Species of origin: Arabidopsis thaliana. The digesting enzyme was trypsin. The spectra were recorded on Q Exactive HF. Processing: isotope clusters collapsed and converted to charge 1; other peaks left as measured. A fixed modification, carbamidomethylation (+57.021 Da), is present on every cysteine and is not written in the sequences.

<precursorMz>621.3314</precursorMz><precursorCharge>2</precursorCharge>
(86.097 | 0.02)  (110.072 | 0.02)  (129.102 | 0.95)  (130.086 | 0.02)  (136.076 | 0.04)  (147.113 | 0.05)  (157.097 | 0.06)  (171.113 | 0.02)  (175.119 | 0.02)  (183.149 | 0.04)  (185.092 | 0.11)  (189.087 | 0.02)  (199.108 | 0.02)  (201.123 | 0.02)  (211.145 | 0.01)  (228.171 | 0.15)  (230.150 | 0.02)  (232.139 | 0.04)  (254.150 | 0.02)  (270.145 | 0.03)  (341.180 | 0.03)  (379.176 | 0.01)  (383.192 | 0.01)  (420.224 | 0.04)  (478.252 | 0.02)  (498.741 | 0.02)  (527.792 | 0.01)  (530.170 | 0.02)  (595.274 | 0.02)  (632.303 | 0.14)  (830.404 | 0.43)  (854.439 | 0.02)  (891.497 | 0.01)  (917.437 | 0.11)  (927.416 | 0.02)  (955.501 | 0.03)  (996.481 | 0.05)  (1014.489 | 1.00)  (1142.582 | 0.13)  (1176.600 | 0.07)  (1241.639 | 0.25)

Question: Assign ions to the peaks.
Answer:
147.113 y1 +K
420.224 y3 +SW
632.303 y5 +PD
830.404 y7 +PT
917.437 y8 +S
1014.489 y9 +P
1142.582 y10 +K
228.171 b2 +VK
129.102 y1-H2O
130.086 y1-NH3
996.481 y9-H2O
498.741 y9-H2O(2+)
211.145 b2-NH3
157.097 internal PS-CO
171.113 internal PT-CO
185.092 internal PS
199.108 internal PT
383.192 internal PSPT
595.274 internal PSPTPD

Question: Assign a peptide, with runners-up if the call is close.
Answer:
* VKPSPTPDSWK (0.99)

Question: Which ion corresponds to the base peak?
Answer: Identity of m/z 1014.489: y9 - the last 9 residues (PSPTPDSWK), charge 1+.

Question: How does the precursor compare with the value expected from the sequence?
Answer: The error is +2.5 ppm relative to the theoretical m/z of 621.3299.

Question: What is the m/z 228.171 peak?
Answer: The peak at m/z 228.171 comes from b2, that is, the first 2 residues (VK), charge 1+.

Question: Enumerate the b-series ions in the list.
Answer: b2.